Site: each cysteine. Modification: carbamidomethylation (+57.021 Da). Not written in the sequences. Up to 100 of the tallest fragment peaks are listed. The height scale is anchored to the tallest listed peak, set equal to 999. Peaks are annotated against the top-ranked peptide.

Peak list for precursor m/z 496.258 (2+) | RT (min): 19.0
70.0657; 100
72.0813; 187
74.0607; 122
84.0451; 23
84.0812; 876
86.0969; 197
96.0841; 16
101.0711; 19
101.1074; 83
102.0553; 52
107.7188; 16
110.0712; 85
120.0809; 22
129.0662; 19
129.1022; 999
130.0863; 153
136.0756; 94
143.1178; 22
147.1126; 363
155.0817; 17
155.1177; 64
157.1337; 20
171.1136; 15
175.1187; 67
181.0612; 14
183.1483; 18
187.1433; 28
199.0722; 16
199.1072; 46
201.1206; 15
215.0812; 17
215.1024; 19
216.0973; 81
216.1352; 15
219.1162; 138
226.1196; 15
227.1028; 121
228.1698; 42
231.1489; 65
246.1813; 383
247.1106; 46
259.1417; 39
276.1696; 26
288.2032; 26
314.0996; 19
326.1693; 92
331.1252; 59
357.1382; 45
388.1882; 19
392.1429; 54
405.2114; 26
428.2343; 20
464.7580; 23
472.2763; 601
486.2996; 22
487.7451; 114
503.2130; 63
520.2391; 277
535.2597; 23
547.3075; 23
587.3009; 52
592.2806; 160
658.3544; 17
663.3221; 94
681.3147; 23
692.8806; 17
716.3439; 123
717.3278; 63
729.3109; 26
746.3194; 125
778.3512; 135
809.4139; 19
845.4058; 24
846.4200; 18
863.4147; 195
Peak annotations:
147.11,y1
246.18,y2
472.28,y4
587.30,y5
716.34,y6
863.41,y7
276.17,b2
405.21,b3
520.24,b4
845.41,b7
129.10,y1-18
130.09,y1-17
228.17,y2-18
259.14,b2-17
388.19,b3-17
503.21,b4-17
729.31,b6-17
101.11,a1
487.75,prec-17^2+
326.17,internal PEV
392.14,internal FED
70.07,P immonium
72.08,V immonium
84.05,E-18 immonium
84.08,K-17 immonium
102.06,E immonium
120.08,F immonium
Best match: KFEDPEVK
Est. probability: 0.99
PTMs: none | Bonds covered: 6 of 7 | From protein: Heat shock 70 kDa protein cognate 5 (A0A7M7LL53) | Location: 131-138 | Stretches of unproven order: P5-E6

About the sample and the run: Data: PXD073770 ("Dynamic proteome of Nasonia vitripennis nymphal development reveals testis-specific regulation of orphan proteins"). Organism of origin: Nasonia vitripennis. Tissues crushed in liquid nitrogen, lysed in PBS with 0.1% SDS and protease inhibitors; 15 µg short-run SDS-PAGE, single band in-gel reduced, alkylated, trypsin-digested; label-free nanoLC-MS/MS on Q Exactive HF. The digestion used trypsin. Spectra were acquired on Q Exactive HF.